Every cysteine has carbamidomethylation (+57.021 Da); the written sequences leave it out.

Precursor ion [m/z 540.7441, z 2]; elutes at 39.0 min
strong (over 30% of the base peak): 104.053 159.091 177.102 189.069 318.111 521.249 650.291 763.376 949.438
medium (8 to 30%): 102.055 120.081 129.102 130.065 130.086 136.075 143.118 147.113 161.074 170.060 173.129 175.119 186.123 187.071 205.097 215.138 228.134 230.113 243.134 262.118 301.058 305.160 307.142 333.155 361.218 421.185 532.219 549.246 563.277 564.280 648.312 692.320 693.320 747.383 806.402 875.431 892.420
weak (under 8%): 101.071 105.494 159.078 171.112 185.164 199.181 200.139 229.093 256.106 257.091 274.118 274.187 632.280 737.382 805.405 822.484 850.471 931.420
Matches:
1. MGELECSVR, 0.99
Chemical formula: C42H73N13O16S2
Bond coverage: 8 of 8
Observed mass: 1079.474 Da
Explained peaks:
immonium E	102.055
immonium M	104.053
a2	161.074
y1	175.119
internal-GE	187.071
b2	189.069
internal-EL-28	215.138
internal-EL	243.134
y2	274.187
b3	318.111
y3	361.218
y4	521.249
y5-18	632.280
y5	650.291
y6	763.376
y7	892.420
y8-18	931.420
y8	949.438

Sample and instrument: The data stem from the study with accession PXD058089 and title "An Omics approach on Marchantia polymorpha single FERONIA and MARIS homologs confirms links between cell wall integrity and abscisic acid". In terms of species, the sample is from Marchantia polymorpha. Conditions of this sample: run type: fraction series; material: thallus with rhizoids; pooled conditions: Tak-1, Tak-2, Mpfer-1, Mpmri-1; extract: strong cation exchange fractionation; fraction: SCX fraction 6. For digestion, trypsin was used. Instrument: Q Exactive Plus, HCD.